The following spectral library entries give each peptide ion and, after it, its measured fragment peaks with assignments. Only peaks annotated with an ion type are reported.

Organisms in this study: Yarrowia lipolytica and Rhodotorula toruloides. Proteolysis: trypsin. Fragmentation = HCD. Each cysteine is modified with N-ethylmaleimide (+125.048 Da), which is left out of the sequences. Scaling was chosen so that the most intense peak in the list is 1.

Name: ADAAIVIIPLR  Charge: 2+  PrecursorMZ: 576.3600
157.133	0.02 int AI-CO
159.076	0.02 a2
175.118	0.04 y1
185.127	0.02 int AI
185.164	0.02 int IV-CO
187.071	0.07 b2
211.143	0.02 int IP
213.160	0.03 int IV
230.113	0.02 a3
240.098	0.01 b3-H2O
256.165	0.05 int AAI
258.108	0.34 b3
284.197	0.01 int AIV
301.150	0.07 a4
311.135	0.05 b4-H2O
329.145	0.39 b4
355.233	0.03 int AAIV
368.229	0.04 y3-NH3
371.192	0.06 int DAAI
385.255	0.16 y3
414.234	0.08 a5
424.219	0.01 b5-H2O
442.229	0.17 b5
498.339	0.24 y4
513.302	0.01 a6
541.297	0.09 b6
611.423	0.56 y5
654.380	0.03 b7
710.490	1.00 y6
823.574	0.41 y7
894.610	0.11 y8
965.646	0.03 y9
ID confidence: near certain, 99%

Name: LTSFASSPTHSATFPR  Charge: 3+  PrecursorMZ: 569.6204
110.071	0.04 imm(H)
120.080	0.11 imm(F)
175.118	0.05 y1
187.143	0.38 a2
197.128	0.12 b2-H2O
215.138	0.23 b2
272.170	0.09 y2
284.159	0.10 b3-H2O
306.144	0.08 int SFA
408.212	0.08 y7 2+
449.246	0.07 b4
498.255	0.08 y9-H2O 2+
507.261	0.36 y9 2+
541.766	0.05 y10-H2O 2+
550.777	0.27 y10 2+
591.329	0.06 y5
594.295	0.32 b12 2+
620.804	0.07 y12-H2O 2+
629.812	0.62 y12 2+
678.357	0.19 y6
703.347	0.29 y13 2+
737.858	0.14 y14-H2O 2+
746.860	1.00 y14 2+
797.388	0.37 y15 2+
815.413	0.12 y7
916.469	0.10 y8
1013.515	0.45 y9
1100.548	0.06 y10
1187.578	0.14 b12
1258.606	0.08 y12
ID confidence: near certain, 99%

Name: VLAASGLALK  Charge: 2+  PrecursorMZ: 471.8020
129.102	0.02 y1-H2O
147.112	0.03 y1
185.164	0.52 a2
213.159	0.28 b2
260.197	0.03 y2
284.195	0.05 b3
331.235	0.03 y3
501.336	0.04 y5
588.373	0.13 y6
659.407	0.28 y7
730.445	1.00 y8
843.526	0.14 y9
ID confidence: near certain, 99%

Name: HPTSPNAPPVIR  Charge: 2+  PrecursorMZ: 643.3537
110.071	0.13 imm(H)
175.119	0.08 y1
235.120	0.66 b2
432.265	0.06 y8 2+
574.828	0.24 y11 2+
581.379	0.09 y5
634.353	1.00 prec-H2O 2+
863.518	0.20 y8
1033.585	0.25 y10-H2O
1051.596	0.39 y10
1148.649	0.14 y11
ID confidence: near certain, 99%